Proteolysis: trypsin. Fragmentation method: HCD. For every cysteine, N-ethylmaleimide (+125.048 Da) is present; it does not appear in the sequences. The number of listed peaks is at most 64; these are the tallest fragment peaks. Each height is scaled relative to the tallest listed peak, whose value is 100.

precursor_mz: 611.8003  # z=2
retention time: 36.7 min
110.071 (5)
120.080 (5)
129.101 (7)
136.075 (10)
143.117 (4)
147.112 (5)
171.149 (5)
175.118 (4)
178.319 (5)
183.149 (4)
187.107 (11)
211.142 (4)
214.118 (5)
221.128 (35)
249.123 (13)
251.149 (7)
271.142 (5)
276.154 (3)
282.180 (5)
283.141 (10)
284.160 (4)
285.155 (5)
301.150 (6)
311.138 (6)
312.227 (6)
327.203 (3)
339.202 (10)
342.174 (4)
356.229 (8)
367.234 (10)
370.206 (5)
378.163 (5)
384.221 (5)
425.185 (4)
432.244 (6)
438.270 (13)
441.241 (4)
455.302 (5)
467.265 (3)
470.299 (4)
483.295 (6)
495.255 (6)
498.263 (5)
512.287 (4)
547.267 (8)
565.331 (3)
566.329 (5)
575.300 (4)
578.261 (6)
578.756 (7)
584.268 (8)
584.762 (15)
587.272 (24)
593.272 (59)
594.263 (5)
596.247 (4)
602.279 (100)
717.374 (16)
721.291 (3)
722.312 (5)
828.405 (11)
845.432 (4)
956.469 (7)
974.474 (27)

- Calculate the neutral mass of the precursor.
  From (m/z − 1.00728) × 2 we get 1221.586 Da.

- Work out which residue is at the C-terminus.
  K (lysine).

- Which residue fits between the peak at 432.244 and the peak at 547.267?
  Taking the difference yields 115.023, in agreement with aspartate (D), residue mass 115.027.

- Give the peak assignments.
  147.112 is y1; 276.154 is y2; 432.244 is y4; 547.267 is y5; 717.374 is y7; 845.432 is y8; 974.474 is y9; 249.123 is b2; 378.163 is b3; 129.101 is y1-H2O; 828.405 is y8-NH3; 956.469 is y9-H2O; 221.128 is a2; 120.080 is immonium F

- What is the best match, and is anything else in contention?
  TFEQGIDGVEK
Assignment confidence: 0.99

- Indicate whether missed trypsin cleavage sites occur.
  The peptide contains none.

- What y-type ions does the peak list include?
  y1, y2, y4, y5, y7, y8 and y9.

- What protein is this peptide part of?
  NADH-ubiquinone oxidoreductase 78 kDa subunit, mitochondrial (FGENESH: predicted gene_3.235, A0A0K3CAL9, Rhodotorula toruloides), residues 750 to 760 (other genes whose proteins hold it: 3).